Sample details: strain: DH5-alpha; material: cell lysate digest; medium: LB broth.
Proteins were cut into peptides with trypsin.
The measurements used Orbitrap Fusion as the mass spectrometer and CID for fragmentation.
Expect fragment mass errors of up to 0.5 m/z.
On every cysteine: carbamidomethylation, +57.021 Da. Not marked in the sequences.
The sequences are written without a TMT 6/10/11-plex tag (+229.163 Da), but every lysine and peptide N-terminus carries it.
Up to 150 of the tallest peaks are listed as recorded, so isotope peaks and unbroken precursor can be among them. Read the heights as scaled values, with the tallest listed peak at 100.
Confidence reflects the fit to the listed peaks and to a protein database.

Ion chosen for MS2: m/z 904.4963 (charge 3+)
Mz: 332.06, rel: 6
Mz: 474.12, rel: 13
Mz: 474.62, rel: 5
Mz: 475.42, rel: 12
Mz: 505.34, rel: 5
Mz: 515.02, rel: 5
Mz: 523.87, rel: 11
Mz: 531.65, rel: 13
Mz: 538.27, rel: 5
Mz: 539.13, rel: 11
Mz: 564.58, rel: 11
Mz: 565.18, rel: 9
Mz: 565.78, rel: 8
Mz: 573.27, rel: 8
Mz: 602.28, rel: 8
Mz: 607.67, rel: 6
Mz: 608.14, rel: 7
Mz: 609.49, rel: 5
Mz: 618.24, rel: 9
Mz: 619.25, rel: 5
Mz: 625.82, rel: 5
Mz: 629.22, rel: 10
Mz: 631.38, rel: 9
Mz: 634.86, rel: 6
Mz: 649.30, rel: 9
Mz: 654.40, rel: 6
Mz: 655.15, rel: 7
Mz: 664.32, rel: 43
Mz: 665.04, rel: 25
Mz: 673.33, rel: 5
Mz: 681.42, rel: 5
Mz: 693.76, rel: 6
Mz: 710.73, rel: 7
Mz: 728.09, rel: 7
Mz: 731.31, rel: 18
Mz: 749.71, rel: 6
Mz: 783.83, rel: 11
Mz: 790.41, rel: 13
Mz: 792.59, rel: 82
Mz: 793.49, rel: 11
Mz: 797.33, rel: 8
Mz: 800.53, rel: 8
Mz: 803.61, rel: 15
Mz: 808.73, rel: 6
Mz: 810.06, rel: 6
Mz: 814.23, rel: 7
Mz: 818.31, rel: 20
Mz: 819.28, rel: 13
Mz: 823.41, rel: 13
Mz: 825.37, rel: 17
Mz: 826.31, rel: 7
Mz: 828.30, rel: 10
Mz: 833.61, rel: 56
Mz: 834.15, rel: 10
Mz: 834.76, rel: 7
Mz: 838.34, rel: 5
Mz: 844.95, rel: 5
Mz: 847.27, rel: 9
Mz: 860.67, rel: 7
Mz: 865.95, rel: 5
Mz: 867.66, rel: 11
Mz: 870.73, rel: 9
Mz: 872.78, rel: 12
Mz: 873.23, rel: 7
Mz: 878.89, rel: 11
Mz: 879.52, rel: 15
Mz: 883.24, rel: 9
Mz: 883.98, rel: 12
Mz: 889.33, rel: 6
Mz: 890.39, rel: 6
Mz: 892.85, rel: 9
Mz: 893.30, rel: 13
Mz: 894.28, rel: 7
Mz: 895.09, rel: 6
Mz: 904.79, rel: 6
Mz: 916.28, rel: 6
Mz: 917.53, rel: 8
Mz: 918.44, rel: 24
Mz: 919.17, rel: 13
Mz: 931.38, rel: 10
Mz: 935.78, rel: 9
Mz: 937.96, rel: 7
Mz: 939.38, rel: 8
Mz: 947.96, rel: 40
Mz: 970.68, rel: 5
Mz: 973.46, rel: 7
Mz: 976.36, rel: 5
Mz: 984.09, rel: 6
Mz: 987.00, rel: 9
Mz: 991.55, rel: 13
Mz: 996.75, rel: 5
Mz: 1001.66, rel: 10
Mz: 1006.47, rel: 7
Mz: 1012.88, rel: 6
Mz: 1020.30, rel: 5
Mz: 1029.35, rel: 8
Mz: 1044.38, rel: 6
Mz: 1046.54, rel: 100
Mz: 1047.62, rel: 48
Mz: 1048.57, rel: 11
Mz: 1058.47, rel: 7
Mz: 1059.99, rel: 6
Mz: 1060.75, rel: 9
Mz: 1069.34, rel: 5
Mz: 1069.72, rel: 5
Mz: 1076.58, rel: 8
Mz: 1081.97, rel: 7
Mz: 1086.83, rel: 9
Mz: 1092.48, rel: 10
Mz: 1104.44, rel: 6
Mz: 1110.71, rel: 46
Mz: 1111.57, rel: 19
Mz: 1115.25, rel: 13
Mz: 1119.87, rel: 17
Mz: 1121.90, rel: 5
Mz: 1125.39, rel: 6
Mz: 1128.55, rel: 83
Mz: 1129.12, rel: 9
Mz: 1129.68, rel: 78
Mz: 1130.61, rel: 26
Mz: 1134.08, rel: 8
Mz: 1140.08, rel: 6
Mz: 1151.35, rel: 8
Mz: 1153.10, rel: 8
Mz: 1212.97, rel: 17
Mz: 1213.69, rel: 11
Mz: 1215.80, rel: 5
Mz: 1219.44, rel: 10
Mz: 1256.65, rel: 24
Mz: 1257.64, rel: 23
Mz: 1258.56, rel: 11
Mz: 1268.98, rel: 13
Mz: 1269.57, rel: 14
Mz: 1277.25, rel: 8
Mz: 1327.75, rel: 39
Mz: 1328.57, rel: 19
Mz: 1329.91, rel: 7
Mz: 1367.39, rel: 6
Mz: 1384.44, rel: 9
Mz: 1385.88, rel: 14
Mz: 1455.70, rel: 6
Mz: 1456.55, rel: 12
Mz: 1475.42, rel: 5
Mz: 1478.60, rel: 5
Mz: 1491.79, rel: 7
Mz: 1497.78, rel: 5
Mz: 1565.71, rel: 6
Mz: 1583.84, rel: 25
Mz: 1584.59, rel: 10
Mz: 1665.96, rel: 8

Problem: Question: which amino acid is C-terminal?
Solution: Arginine, symbol R.

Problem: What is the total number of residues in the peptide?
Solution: 23 amino acid residues.

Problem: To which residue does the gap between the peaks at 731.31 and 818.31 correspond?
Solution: The gap comes to 87.00. The residue that fits is serine (S), residue mass 87.03.

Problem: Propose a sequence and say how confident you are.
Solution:
- TSISATQQPAIQQPNVSGTVWIR, 99%

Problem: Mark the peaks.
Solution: y3 at 474.12 | y4 at 573.27 | y6 at 731.31 | y7 at 818.31 | y8 at 917.53 | y10 at 1128.55 | y11 at 1256.65 | y13 at 1497.78 | y15 at 1665.96 | y15^2 at 833.61 | b4 at 618.24 | b6 at 790.41 | b7 at 918.44 | b8 at 1046.54 | b11 at 1327.75 | b11^2 at 664.32 | b12 at 1455.70 | b13 at 1583.84 | b13^2 at 792.59 | b16^2 at 947.96 | b20^2 at 1119.87 | b20-18^2 at 1110.71 | y7+i at 819.28 | y11+i at 1257.64 | b11+i at 1328.57

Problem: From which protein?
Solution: Uncharacterized lipoprotein YbaY (ybaY, P77717), residues 35 to 57.

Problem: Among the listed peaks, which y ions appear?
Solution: y3, y4, y6, y7, y8, y10, y11, y13 and y15.

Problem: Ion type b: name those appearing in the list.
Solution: b4, b6, b7, b8, b11, b12, b13, b16 and b20.

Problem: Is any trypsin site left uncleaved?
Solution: No, none.